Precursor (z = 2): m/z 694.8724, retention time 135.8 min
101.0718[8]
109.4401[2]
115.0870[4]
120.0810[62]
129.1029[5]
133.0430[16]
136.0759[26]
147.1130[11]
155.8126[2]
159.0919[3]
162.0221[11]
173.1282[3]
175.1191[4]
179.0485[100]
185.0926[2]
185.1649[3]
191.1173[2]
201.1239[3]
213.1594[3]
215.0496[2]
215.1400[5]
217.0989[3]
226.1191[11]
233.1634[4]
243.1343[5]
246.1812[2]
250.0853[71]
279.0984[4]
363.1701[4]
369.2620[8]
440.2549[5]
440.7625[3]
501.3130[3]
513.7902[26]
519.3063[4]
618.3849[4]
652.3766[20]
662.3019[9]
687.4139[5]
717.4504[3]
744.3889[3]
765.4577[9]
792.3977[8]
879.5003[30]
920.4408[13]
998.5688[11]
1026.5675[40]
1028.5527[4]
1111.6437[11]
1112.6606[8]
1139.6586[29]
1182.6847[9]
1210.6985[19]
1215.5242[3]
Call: LVRPADINFLAC[Carbamidomethyl], 99%
Calculated monoisotopic mass: 1387.7282 Da; Precursor mass error: +1.5 ppm; Share of listed intensity explained: 67%
Peak labels:
101.0718[8] <unknown>
109.4401[2] <unknown>
115.0870[4] <unknown>
120.0810[62] <immonium F>
129.1029[5] <unknown>
133.0430[16] <immonium C(cam)>
136.0759[26] <unknown>
147.1130[11] <unknown>
155.8126[2] <unknown>
159.0919[3] <unknown>
162.0221[11] <unknown>
173.1282[3] <unknown>
175.1191[4] <unknown>
179.0485[100] <y1+>
185.0926[2] <unknown>
185.1649[3] <a2+>
191.1173[2] <unknown>
201.1239[3] <unknown>
213.1594[3] <b2+>
215.0496[2] <unknown>
215.1400[5] <unknown>
217.0989[3] <unknown>
226.1191[11] <unknown>
233.1634[4] <unknown>
243.1343[5] <unknown>
246.1812[2] <unknown>
250.0853[71] <y2+>
279.0984[4] <unknown>
363.1701[4] <y3+>
369.2620[8] <b3+>
440.2549[5] <b8++>
440.7625[3] <unknown>
501.3130[3] <unknown>
513.7902[26] <b9++>
519.3063[4] <unknown>
618.3849[4] <unknown>
652.3766[20] <b6+>
662.3019[9] <unknown>
687.4139[5] <unknown>
717.4504[3] <unknown>
744.3889[3] <unknown>
765.4577[9] <b7+>
792.3977[8] <unknown>
879.5003[30] <b8+>
920.4408[13] <unknown>
998.5688[11] <unknown>
1026.5675[40] <b9+>
1028.5527[4] <unknown>
1111.6437[11] <unknown>
1112.6606[8] <unknown>
1139.6586[29] <b10+>
1182.6847[9] <unknown>
1210.6985[19] <b11+>
1215.5242[3] <unknown>

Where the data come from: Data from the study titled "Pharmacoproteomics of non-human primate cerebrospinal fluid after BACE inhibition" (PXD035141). Species of origin: Macaca mulatta. Sample details: material: cerebrospinal fluid. Enzyme: trypsin. MS2 spectra: HCD, acquired on Q Exactive.